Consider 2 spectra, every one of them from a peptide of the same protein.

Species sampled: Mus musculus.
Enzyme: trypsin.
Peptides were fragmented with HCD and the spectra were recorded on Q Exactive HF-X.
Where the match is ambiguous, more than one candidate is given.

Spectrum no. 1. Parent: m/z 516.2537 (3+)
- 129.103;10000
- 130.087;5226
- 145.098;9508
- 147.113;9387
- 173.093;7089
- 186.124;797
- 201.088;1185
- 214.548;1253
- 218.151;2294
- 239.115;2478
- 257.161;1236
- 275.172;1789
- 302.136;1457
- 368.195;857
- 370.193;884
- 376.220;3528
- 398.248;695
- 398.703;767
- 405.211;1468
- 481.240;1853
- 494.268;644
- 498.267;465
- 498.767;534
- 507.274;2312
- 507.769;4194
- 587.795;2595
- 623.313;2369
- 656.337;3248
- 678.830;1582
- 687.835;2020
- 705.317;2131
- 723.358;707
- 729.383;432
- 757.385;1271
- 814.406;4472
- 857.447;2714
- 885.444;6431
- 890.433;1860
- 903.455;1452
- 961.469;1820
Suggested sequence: TAEAGGVAGKGQDGSGGK [very high]
What each peak is:
- 129.103;10000 [y1-H2O]
- 130.087;5226 [y1-NH3]
- 145.098;9508 [a2]
- 147.113;9387 [y1]
- 173.093;7089 [b2]
- 186.124;797 [y2-H2O]
- 201.088;1185 [AE internal]
- 214.548;1253 [unknown]
- 218.151;2294 [unknown]
- 239.115;2478 [unknown]
- 257.161;1236 [AGK internal]
- 275.172;1789 [unknown]
- 302.136;1457 [b3]
- 368.195;857 [unknown]
- 370.193;884 [unknown]
- 376.220;3528 [unknown]
- 398.248;695 [unknown]
- 398.703;767 [unknown]
- 405.211;1468 [y5]
- 481.240;1853 [y11(2+)]
- 494.268;644 [unknown]
- 498.267;465 [unknown]
- 498.767;534 [unknown]
- 507.274;2312 [unknown]
- 507.769;4194 [unknown]
- 587.795;2595 [y14(2+)]
- 623.313;2369 [y15(2+)]
- 656.337;3248 [unknown]
- 678.830;1582 [y16-H2O(2+)]
- 687.835;2020 [y16(2+)]
- 705.317;2131 [y8]
- 723.358;707 [y17(2+)]
- 729.383;432 [unknown]
- 757.385;1271 [unknown]
- 814.406;4472 [unknown]
- 857.447;2714 [unknown]
- 885.444;6431 [unknown]
- 890.433;1860 [y10]
- 903.455;1452 [unknown]
- 961.469;1820 [y11]

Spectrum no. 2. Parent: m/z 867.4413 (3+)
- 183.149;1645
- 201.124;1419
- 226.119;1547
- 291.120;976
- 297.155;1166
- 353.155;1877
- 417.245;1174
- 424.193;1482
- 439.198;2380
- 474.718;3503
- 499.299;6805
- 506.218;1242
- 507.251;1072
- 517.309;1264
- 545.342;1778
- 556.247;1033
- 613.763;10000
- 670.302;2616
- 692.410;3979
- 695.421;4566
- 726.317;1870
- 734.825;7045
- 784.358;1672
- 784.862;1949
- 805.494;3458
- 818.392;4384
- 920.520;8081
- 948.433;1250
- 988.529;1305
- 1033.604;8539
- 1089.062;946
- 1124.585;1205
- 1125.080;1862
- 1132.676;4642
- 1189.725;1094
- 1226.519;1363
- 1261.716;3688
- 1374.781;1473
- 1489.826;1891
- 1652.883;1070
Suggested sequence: NTHATTHNAYDLEVIDIFKIER [very high]
What each peak is:
- 183.149;1645 [unknown]
- 201.124;1419 [unknown]
- 226.119;1547 [unknown]
- 291.120;976 [unknown]
- 297.155;1166 [unknown]
- 353.155;1877 [b3]
- 417.245;1174 [y3]
- 424.193;1482 [b4]
- 439.198;2380 [b8(2+)]
- 474.718;3503 [b9(2+)]
- 499.299;6805 [unknown]
- 506.218;1242 [unknown]
- 507.251;1072 [unknown]
- 517.309;1264 [y8(2+)]
- 545.342;1778 [y4]
- 556.247;1033 [b10(2+)]
- 613.763;10000 [b11(2+)]
- 670.302;2616 [b12(2+)]
- 692.410;3979 [y5]
- 695.421;4566 [unknown]
- 726.317;1870 [b13-NH3(2+)]
- 734.825;7045 [b13(2+)]
- 784.358;1672 [b14(2+)]
- 784.862;1949 [b14(2+) iso1]
- 805.494;3458 [y6]
- 818.392;4384 [unknown]
- 920.520;8081 [y7]
- 948.433;1250 [b9]
- 988.529;1305 [unknown]
- 1033.604;8539 [y8]
- 1089.062;946 [y18(2+)]
- 1124.585;1205 [y19(2+)]
- 1125.080;1862 [y19(2+) iso1]
- 1132.676;4642 [y9]
- 1189.725;1094 [unknown]
- 1226.519;1363 [b11]
- 1261.716;3688 [y10]
- 1374.781;1473 [unknown]
- 1489.826;1891 [y12]
- 1652.883;1070 [y13]

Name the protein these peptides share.
Poly [ADP-ribose] polymerase 1 (Parp1, P11103).

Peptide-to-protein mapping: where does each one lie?
TAEAGGVAGKGQDGSGGK (88-105), NTHATTHNAYDLEVIDIFKIER (819-840).

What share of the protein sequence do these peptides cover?
The protein has 1013 residues and they cover 40 of them (4%).